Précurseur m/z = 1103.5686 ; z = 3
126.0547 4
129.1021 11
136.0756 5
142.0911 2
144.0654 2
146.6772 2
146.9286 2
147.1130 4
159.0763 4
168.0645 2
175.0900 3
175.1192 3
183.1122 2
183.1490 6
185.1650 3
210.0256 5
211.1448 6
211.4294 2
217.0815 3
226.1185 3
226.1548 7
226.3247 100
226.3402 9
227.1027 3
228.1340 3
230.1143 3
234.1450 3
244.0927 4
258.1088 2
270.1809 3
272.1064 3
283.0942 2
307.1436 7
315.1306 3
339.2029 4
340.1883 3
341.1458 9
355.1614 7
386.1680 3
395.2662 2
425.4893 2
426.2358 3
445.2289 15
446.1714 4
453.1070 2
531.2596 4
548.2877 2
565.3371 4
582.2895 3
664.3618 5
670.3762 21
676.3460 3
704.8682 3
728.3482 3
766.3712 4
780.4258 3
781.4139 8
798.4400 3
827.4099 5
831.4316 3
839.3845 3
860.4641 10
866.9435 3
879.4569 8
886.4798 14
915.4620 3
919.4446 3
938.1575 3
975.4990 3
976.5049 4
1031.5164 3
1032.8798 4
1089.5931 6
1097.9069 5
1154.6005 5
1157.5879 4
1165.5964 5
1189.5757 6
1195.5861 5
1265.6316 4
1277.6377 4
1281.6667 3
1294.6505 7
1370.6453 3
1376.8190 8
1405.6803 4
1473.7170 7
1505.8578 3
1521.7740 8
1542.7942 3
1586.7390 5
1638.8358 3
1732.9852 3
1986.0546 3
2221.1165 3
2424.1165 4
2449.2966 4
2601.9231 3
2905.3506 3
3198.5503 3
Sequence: GSPDQPLALPLPEQVQEQVQEQVQPKPLES - 90%
Modified residues: none | Share of listed intensity explained: 17% | Species: Rattus norvegicus
Assignments: y4 at 445.2289, y6 at 670.3762, y7 at 798.4400, y10 at 1154.6005, y14 at 1638.8358, b8 at 766.3712, b9 at 879.4569, b10 at 976.5049, b11 at 1089.5931, y2-18 at 217.0815, y7-18 at 780.4258, y7-17 at 781.4139, y11-17 at 1265.6316, precursor-17^3+ at 1097.9069
Likely also present: MAQDLKDIIEHLNMAGGPADTSDPLQQIC(cam)K (3+, m/z 1103.87): y1 at 147.1130, y2 at 307.1436, b4 at 446.1714, y4 at 548.2877, y5 at 676.3460, y7 at 886.4798, b8 at 915.4620, b10 at 1157.5879, b11 at 1294.6505, b13 at 1521.7740, y15 at 1586.7390, b23 at 2424.1165

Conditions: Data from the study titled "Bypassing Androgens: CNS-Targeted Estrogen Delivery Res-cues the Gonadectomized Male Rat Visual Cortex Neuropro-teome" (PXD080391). Species sampled: Rattus norvegicus. Recorded for this sample: strain: Brown Norway; material: visual cortex; treatment: orchiectomy. Protease: trypsin. The mass spectrometer used for acquisition was Orbitrap Exploris 480.